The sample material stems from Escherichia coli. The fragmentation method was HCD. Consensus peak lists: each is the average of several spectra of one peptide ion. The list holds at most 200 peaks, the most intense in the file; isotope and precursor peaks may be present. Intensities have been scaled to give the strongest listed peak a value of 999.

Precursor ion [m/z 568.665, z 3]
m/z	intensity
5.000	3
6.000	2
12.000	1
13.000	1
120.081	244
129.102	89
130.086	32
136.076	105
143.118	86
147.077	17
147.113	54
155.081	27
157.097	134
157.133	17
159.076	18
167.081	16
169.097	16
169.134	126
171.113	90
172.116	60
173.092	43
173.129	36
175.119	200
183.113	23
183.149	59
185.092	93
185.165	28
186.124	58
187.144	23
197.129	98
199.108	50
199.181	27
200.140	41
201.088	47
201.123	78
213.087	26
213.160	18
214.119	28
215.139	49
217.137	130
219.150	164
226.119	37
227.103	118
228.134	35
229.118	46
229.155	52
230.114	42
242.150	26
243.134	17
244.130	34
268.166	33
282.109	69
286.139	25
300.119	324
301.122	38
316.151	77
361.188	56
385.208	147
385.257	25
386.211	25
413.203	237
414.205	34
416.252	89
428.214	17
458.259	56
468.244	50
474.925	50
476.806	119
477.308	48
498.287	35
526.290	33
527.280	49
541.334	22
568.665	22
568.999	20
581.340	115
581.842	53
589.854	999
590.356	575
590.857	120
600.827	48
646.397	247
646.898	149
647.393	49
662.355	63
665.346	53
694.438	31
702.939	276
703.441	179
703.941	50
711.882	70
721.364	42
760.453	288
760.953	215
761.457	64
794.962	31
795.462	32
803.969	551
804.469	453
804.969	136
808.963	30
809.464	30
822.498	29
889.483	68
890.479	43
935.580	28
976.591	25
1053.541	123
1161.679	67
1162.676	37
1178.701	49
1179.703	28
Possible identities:
#1 PSDLIPELQGRLPIR (confidence 0.99)
Modifications: none
Formula: C76H130N22O22
Monoisotopic mass: 1702.9730 Da
Matched intensity: 70%
Bond coverage: 9 of 14
Stretches of unproven order: L8-L12, P13-I14
Peak annotations:
157.097: a2
167.081: b2-H2O
175.119: y1
185.092: b2
199.108: internal PE-CO
201.123: internal DL-CO
215.139: internal EL-CO
227.103: internal PE
229.118: internal DL
242.150: internal LQ
243.134: internal EL
282.109: b3-H2O
300.119: b3
301.122: b3 isotope
316.151: internal SDL
385.208: a4
385.257: y3
386.211: a4 isotope
413.203: b4
414.205: b4 isotope
428.214: internal ELQG
468.244: internal PELQ
476.806: y8++
477.308: y8++ isotope
498.287: a5
526.290: b5
541.334: y9++
568.665: parent+++
568.999: parent+++ isotope
581.340: y10-NH3++
581.842: y10-NH3++ isotope
589.854: y10++
590.356: y10++ isotope
590.857: y10++ 2nd isotope
646.397: y11++
646.898: y11++ isotope
647.393: y11++ 2nd isotope
694.438: y6-NH3
702.939: y12++
703.441: y12++ isotope
703.941: y12++ 2nd isotope
760.453: y13++
760.953: y13++ isotope
761.457: y13++ 2nd isotope
794.962: y14-H2O++
795.462: y14-H2O++ isotope
803.969: y14++
804.469: y14++ isotope
804.969: y14++ 2nd isotope
822.498: y7-NH3
935.580: y8-NH3
1161.679: y10-NH3
1162.676: y10-NH3 isotope
1178.701: y10
1179.703: y10 isotope